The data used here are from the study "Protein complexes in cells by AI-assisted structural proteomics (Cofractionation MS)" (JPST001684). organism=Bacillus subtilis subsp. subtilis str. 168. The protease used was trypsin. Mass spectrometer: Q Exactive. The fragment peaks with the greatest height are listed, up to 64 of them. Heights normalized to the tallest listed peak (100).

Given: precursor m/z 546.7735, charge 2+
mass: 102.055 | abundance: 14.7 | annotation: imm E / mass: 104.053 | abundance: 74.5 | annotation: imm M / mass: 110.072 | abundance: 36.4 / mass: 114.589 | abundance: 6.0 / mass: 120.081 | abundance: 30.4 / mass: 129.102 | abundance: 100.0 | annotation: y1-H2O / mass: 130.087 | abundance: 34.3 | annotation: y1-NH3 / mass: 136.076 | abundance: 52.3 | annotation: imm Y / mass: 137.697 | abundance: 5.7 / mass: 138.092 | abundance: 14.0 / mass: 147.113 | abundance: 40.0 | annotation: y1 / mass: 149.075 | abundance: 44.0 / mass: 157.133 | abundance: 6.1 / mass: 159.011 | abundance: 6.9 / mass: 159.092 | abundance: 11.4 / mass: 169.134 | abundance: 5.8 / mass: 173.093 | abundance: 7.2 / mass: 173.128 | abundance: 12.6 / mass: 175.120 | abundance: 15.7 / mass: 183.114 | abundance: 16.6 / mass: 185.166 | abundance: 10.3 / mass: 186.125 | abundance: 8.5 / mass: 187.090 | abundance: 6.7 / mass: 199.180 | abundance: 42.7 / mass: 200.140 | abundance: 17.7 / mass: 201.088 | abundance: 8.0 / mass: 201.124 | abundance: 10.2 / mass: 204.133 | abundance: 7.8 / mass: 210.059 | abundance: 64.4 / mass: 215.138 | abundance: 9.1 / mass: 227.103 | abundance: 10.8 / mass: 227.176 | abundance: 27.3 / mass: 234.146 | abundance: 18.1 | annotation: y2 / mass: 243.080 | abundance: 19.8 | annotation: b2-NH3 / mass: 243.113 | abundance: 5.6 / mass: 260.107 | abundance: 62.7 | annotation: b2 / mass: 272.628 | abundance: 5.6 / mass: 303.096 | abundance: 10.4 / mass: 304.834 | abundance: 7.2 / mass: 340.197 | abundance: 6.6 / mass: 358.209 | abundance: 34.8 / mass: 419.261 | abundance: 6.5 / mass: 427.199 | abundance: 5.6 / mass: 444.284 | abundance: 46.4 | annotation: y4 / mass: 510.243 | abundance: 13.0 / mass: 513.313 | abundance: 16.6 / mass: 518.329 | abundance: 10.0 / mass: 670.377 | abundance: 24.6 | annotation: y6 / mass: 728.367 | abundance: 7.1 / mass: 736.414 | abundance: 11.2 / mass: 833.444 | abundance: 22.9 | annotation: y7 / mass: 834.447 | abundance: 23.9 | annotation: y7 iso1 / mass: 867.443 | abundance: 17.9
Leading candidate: MQYPEPISK - 99%
PTMs: none; Bonds covered: 5 of 8; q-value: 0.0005; Measured neutral mass: 1091.532 Da